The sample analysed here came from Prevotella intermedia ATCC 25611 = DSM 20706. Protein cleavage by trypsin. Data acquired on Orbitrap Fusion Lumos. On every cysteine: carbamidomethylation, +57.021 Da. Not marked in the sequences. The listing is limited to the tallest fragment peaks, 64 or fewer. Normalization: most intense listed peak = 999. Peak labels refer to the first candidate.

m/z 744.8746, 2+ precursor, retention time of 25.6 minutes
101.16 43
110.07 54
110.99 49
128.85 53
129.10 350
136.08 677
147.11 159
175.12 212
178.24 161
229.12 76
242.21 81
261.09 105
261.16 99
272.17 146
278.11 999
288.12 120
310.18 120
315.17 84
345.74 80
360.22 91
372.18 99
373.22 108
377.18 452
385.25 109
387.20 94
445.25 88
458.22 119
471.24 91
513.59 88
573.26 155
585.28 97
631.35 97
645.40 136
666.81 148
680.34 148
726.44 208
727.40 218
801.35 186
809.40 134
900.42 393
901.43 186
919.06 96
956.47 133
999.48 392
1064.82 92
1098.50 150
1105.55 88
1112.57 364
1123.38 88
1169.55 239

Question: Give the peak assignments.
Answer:
  147.11 y1 +K
  573.26 y5
  801.35 y7 +NN
  900.42 y8 +V
  999.48 y9 +V
  1112.57 y10 +I
  278.11 b2 +YN
  377.18 b3 +V
  129.10 y1-H2O
  261.09 b2-NH3
  110.07 imm(H)
  136.08 imm(Y)

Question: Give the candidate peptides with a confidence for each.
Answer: YNVIVVNNHSSDK, 0.99

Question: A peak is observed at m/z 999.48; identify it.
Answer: Ion y9 is the peak at m/z 999.48: the last 9 residues (VVNNHSSDK), charge 1+.

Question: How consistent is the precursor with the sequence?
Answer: Error -1.5 ppm vs. calculated m/z 744.8757.

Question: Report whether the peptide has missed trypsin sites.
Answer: It has none.

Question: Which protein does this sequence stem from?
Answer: Glycosyltransferase family 2 protein (CTM59_00365, A0A2M8TL17), residues 282 to 294.